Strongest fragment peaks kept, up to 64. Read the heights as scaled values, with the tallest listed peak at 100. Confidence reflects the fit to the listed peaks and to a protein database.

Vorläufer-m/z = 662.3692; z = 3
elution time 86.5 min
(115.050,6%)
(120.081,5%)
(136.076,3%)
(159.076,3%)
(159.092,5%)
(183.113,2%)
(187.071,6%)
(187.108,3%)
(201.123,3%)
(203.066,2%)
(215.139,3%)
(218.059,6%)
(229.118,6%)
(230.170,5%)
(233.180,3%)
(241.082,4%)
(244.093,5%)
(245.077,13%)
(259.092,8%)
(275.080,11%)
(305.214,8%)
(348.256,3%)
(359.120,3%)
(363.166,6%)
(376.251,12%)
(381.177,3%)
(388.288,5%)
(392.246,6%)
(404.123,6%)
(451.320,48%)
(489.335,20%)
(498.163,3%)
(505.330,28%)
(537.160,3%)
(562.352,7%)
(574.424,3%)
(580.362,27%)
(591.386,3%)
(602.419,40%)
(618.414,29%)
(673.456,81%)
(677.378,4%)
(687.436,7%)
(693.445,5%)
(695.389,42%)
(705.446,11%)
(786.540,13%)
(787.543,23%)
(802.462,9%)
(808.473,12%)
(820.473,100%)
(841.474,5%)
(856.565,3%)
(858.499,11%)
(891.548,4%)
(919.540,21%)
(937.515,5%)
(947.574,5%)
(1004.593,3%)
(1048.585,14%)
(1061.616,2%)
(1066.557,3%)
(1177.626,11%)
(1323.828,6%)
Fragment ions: 183.113 = int(LS-H2O), 201.123 = int(LS), 203.066 = int(SD), 229.118 = int(VE), 241.082 = int(EE-H2O), 245.077 = int(DE), 259.092 = int(EE), 305.214 = intact tag, 392.246 = b1, 451.320 = y1, 505.330 = b2, 562.352 = y2-H2O, 580.362 = y2, 618.414 = b3, 677.378 = y3-H2O, 687.436 = b4-H2O, 695.389 = y3, 705.446 = b4, 802.462 = b5-H2O, 808.473 = y4, 820.473 = b5, 891.548 = a6, 919.540 = b6, 937.515 = y5, 1048.585 = b7, 1066.557 = y6, 1177.626 = b8
Match: [TMTpro]-SLLSDVEELDEK[TMTpro]
Probability correct: 99%
Formula: C74[13C]14H147N15[15N]4O31
Mass error: -0.2 ppm
Intensity explained: 57%
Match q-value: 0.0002
Further peaks fit a co-eluting peptide: [TMTpro]-ALLALC[Carbamidomethyl]GGED, 2+, precursor 661.85. Ions: 489.335 = b2, 537.160 = y5, 602.419 = b3, 673.456 = b4, 786.540 = b5

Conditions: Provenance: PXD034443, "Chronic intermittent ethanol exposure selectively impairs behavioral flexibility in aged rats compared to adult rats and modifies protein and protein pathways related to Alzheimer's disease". The sample was prepared from Rattus norvegicus. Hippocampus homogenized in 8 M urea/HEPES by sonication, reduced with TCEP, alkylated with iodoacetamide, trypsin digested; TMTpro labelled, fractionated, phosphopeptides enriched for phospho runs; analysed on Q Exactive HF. Proteolysis: trypsin. Mass spectrometer used: Q Exactive HF.